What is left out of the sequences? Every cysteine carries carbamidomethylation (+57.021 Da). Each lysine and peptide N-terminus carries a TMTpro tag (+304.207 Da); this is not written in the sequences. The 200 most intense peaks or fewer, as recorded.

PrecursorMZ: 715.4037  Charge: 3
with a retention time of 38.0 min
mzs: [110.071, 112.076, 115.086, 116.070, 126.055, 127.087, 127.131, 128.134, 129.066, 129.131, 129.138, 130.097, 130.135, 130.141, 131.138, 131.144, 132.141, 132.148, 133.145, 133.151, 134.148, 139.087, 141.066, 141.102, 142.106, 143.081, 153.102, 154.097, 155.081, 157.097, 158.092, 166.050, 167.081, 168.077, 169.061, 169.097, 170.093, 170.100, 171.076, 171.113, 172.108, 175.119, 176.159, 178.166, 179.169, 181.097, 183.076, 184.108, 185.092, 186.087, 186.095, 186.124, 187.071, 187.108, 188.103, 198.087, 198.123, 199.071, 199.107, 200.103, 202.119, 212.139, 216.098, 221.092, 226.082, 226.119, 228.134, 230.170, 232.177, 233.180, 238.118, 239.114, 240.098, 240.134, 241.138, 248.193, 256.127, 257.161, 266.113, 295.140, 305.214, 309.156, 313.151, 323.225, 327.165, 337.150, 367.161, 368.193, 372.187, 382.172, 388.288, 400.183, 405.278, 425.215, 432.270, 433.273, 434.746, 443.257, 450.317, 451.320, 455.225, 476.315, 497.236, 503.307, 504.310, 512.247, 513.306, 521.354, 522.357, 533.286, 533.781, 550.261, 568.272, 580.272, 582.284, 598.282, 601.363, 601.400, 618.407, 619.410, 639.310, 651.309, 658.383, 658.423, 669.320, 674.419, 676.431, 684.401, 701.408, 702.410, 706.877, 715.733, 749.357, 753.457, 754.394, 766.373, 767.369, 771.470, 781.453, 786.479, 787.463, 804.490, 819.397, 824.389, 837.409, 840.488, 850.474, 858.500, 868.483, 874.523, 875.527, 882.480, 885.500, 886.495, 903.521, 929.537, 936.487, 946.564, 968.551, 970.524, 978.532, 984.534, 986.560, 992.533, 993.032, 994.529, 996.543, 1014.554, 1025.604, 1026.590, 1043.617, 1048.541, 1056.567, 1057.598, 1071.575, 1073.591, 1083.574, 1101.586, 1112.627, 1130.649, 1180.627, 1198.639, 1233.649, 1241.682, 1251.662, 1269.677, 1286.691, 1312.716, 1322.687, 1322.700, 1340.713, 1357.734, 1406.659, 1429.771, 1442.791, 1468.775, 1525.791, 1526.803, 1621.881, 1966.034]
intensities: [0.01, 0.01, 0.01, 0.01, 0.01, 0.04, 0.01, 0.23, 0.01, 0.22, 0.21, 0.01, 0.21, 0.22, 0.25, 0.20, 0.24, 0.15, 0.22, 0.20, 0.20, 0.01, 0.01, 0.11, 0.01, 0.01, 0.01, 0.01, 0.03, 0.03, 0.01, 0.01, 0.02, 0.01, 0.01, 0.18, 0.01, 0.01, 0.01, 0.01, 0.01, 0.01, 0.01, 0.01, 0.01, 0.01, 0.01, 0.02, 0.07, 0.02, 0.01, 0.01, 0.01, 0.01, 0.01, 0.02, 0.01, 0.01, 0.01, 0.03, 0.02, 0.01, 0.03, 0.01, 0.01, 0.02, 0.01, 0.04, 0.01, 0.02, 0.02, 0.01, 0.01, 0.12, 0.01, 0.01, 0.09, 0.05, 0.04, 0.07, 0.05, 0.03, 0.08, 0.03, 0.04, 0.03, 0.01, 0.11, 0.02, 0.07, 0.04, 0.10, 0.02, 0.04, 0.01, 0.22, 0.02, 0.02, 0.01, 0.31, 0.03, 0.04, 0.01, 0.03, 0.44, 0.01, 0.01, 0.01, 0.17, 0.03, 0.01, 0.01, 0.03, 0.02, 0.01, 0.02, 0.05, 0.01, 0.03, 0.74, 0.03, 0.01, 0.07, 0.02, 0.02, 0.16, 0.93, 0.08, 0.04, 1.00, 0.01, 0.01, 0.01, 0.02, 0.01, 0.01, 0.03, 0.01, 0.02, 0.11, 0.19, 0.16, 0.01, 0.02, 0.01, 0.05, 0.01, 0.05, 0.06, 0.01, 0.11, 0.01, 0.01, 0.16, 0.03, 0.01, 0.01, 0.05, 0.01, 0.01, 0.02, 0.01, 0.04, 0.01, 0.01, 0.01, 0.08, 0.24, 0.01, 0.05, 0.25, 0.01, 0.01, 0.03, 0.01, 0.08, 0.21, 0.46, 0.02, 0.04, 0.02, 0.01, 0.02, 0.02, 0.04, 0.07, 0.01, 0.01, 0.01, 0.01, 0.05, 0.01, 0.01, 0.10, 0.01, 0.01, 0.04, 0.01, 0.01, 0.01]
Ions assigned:
int AA-CO 115.086
int GP-CO 127.087
reporter ion 127.131
reporter ion 128.134
reporter ion 129.131
reporter ion 129.138
reporter ion 130.135
reporter ion 130.141
reporter ion 131.138
reporter ion 131.144
reporter ion 132.141
reporter ion 132.148
reporter ion 133.145
reporter ion 133.151
reporter ion 134.148
int AP-CO 141.102
int AP-CO isotope 142.106
int AA 143.081
int GP 155.081
int PS-CO 157.097
int QG-CO 158.092
int PS-H2O 167.081
int AP 169.097
int AP isotope 170.100
int PT-CO 171.113
int AQ-CO 172.108
int PT-H2O 181.097
int PS 185.092
int QG 186.087
int PS isotope 186.095
int SQ-CO 188.103
int SQ-H2O 198.087
int PT 199.107
int AQ 200.103
int SQ 216.098
int GPA 226.119
int SPA-H2O 238.118
int PAA 240.134
int PAA isotope 241.138
int SPA 256.127
int PSQ-H2O 295.140
whole tag 305.214
int PSQ 313.151
int SPAA 327.165
int PAAQ 368.193
int PSQS 400.183
a1 405.278
int PAAQG 425.215
b1 433.273
y1 451.320
a2 476.315
int PSQSP 497.236
b2 504.310
y2 522.357
int PSQSPA 568.272
int PTPSQS 598.282
b3 601.363
y3-H2O 601.400
y3 619.410
y4-H2O 658.423
a4 674.419
y4 676.431
b4-H2O 684.401
b4 702.410
b5-H2O 781.453
y5-NH3 787.463
y5 804.490
y6-NH3 858.500
b6-H2O 868.483
y6 875.527
b6 886.495
y7-NH3 929.537
y7 946.564
a7 986.560
b7-H2O 996.543
b7 1014.554
y8-NH3 1026.590
y8 1043.617
a8 1073.591
b8-H2O 1083.574
b8 1101.586
y9 1130.649
b9-H2O 1180.627
b9 1198.639
y10-NH3 1241.682
b10-H2O 1251.662
b10 1269.677
a11 1312.716
b11-H2O 1322.700
b11 1340.713
y12 1442.791
b12 1468.775
b13 1525.791
b13 isotope 1526.803
Call: QAPTPSQSPAAQGPAK, probability 99%
Elemental formula: C81[13C]14H156N22[15N]4O29
Share of listed intensity explained: 86%
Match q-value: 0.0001
Precursor neutral mass: 2143.189 Da

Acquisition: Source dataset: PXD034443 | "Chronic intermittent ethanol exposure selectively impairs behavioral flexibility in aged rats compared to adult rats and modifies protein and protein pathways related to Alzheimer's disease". The sample was obtained from Rattus norvegicus. Enzyme: trypsin. Which instrument? Q Exactive HF.